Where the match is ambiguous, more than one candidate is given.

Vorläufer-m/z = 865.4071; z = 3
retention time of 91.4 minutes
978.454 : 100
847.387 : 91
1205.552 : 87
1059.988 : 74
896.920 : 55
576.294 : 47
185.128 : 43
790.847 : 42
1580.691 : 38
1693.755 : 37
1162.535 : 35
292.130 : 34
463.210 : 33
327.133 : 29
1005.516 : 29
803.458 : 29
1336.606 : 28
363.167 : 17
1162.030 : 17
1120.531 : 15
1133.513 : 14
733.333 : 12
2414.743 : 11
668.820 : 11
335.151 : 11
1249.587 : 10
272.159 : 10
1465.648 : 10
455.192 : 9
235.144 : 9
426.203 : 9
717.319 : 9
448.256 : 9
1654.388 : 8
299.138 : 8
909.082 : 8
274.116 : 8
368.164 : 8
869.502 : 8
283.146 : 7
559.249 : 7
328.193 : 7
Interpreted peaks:
- 335.15: y2 +C[Carbamidomethyl]R
- 463.21: y3 +Q
- 576.29: y4 +I
- 803.46: y6 +KV
- 1005.52: y8 +SD
- 1120.53: y9 +D
- 1249.59: y10 +E
- 1336.61: y11 +S
- 668.82: y11²⁺
- 1465.65: y12 +E
- 733.33: y12²⁺
- 1580.69: y13 +D
- 790.85: y13²⁺
- 1693.76: y14 +L
- 847.39: y14²⁺
- 896.92: y15²⁺ +V
- 978.45: y16²⁺ +Y
- 1059.99: y17²⁺ +Y
- 1133.51: y18²⁺ +F
- 1162.03: y19²⁺ +G
- 1205.55: y20²⁺ +S
- 185.13: b2 +AL
- 272.16: b3 +S
- 274.12: int SGF-H2O
- 292.13: int SGF
- 299.14: int YY-CO
- 327.13: int YY
- 426.20: int YYV
- 455.19: int SGFY
- 1162.54: y19²⁺ 13C
Rank 1: ALSGFYYVLDESEDSDKVIQC[Carbamidomethyl]R
Certainty: firm
Elemental formula: C113H172N28O40S
Precursor error: -0.4 ppm
Intensity explained: 90%
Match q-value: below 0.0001
From protein: Small ribosomal subunit biogenesis GTPase RsgA (rsgA, O34530)
Location: 9-30
Residues whose order the peaks leave open: A1-L2, S15-D16, K17-V18, C21-R22

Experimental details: The study covers Escherichia coli and Bacillus subtilis subsp. subtilis 6051-HGW. Recorded for this sample: strain: ATCC 6051; material: cells; medium: Bacillus minimal medium with glucose; treatment: glucose-2-13C labeling; dose: 0% 13C2 glucose (natural abundance). The digest was prepared with trypsin. Instrument used: Q Exactive Plus. Fragmentation used: HCD.